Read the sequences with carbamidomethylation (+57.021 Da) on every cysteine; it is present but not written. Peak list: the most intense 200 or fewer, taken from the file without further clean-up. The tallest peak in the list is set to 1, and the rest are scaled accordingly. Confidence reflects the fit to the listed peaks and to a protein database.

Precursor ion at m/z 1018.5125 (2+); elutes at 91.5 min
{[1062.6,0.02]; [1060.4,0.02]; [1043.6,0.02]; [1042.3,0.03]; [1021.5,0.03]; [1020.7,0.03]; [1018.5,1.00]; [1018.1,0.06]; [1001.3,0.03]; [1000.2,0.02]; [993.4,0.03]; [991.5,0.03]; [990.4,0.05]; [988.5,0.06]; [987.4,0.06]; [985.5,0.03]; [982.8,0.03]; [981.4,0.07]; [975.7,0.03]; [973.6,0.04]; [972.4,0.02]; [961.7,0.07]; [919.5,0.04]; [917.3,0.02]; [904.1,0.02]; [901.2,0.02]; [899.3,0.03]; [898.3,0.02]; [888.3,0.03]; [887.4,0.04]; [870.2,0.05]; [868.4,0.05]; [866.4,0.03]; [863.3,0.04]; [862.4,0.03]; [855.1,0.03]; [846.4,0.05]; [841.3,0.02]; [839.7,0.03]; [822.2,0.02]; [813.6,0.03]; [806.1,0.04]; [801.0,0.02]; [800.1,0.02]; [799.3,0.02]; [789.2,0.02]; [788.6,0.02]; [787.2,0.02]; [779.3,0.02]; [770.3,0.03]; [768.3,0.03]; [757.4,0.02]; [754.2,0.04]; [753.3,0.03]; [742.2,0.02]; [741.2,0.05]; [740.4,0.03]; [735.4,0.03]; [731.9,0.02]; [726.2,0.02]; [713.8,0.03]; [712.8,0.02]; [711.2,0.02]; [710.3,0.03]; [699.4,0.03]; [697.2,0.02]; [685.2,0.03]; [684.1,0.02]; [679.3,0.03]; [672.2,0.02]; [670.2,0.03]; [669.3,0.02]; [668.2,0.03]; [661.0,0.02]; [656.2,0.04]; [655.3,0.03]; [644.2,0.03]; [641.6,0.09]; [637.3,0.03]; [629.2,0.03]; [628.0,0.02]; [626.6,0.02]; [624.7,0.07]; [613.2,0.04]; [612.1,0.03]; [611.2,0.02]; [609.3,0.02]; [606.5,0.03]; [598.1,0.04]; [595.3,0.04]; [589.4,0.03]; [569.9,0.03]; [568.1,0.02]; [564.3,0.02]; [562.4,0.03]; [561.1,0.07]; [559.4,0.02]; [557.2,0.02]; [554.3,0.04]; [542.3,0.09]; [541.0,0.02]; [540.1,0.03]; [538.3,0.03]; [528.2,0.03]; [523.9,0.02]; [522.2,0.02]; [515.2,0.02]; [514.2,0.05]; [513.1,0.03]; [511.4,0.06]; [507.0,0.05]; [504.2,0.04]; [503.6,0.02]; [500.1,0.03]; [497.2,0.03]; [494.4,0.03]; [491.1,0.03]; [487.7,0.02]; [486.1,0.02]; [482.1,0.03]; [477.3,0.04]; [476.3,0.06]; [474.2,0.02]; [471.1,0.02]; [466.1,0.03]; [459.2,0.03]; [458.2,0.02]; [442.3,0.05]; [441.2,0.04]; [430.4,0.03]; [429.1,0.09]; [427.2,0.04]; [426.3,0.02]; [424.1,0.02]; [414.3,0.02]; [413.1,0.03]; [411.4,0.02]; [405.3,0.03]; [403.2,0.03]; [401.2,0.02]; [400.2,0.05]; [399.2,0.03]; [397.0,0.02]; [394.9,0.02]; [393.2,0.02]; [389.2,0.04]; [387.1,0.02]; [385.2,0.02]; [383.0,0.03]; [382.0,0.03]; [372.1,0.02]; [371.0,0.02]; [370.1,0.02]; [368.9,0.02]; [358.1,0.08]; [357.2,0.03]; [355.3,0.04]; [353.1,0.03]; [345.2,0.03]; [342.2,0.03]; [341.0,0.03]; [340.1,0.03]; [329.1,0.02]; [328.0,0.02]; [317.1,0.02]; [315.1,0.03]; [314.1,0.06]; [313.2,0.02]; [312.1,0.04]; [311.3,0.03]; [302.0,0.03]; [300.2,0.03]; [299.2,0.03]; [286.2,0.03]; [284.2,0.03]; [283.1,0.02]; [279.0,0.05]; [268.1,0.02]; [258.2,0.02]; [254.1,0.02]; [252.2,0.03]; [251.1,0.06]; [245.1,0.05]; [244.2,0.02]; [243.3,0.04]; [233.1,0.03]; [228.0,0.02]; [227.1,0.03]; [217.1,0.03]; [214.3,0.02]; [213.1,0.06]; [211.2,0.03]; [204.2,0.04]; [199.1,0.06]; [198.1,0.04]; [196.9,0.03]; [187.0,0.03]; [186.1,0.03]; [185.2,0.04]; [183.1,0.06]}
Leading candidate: DEIALVLYGTDGTDNALAGK (confident)
Elemental formula: C88H142N22O33; Error: -0.3 ppm; Matched intensity: 8%; Bond coverage: 8 of 19; Protein: X-ray repair cross-complementing protein 5 (Xrcc5, P27641); Measured neutral mass: 2035.010 Da; Stretches of unproven order: D1-E2, V6-G9, T10-D11, G12-N15, A16-A18, G19-K20
Fragment ions:
  204.2 y2
  217.1 a2
  245.1 b2
  358.1 b3
  429.1 b4
  459.2 y5
  542.3 b5
  641.6 b6 or y13(2+)
  846.4 y9
  1062.6 y11

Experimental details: Organism: Mus musculus. enzyme=trypsin. For these measurements the instrument was Orbitrap Eclipse and fragmentation was done by HCD. Fragments were measured at unit resolution, so match them within 0.5 m/z.